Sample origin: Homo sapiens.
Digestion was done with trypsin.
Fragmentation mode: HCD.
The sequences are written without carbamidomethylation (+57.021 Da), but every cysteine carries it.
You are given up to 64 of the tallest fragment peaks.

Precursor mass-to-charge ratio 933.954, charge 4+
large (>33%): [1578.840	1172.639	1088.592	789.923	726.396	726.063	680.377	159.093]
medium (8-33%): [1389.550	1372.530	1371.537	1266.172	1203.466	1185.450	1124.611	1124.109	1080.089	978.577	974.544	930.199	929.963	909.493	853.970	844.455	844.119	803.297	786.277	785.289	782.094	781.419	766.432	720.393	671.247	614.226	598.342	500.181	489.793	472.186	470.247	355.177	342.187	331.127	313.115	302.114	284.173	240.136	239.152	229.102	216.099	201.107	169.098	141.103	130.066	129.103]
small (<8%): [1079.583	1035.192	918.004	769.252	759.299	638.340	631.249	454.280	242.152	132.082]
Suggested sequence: QSDWNGDLDGDWPAPMLQKPPYQDGLKPEGIHK
Certainty: 0.99
Modifications: none; Molecular formula: C167H246N44O52S; Monoisotopic mass: 3731.7678 Da; Explained intensity: 88%; Bonds covered: 16 of 32; Protein's organism: Homo sapiens; Residues whose order the peaks leave open: Q1-S2, W4-N5, G6-D7, L8-D11, P15-M16, P20-D24, G25-K27, P28-E29, G30-I31, H32-K33
Marked peaks:
y(1)-H2O 129.10
internal-PA-CO 141.10
immonium W 159.09
internal-PA 169.10
internal-PM-CO 201.11
b(2) 216.10
internal-PM 229.10
internal-LQ 242.15
y(2) 284.17
internal-DW 302.11
b(3)-H2O 313.12
b(3) 331.13
internal-PML 342.19
internal-WPA 355.18
y(4) 454.28
internal-PMLQ 470.25
y(9)²⁺ 489.79
b(4)-NH3 500.18
internal-PMLQK 598.34
b(5)-NH3 614.23
b(5) 631.25
internal-PAPMLQ 638.34
b(6)-NH3 671.25
y(6) 680.38
y(19)³⁺ 726.06
y(19)³⁺ 13C 726.40
y(21)³⁺ 782.09
b(7)-H2O 785.29
b(7)-NH3 786.28
y(14)²⁺ 789.92
b(7) 803.30
y(22)³⁺ 844.12
y(22)³⁺ 13C 844.46
y(15)²⁺ 853.97
y(16)-NH3²⁺ 909.49
y(16)²⁺ 918.00
y(17)²⁺ 974.54
y(9) 978.58
y(19)-H2O²⁺ 1079.58
y(19)-H2O²⁺ 13C 1080.09
y(19)²⁺ 1088.59
y(20)²⁺ 1124.11
y(20)²⁺ 13C 1124.61
y(21)²⁺ 1172.64
b(11)-H2O 1185.45
b(11) 1203.47
b(12)-H2O 1371.54
b(12)-H2O 13C 1372.53
b(12) 1389.55
y(14) 1578.84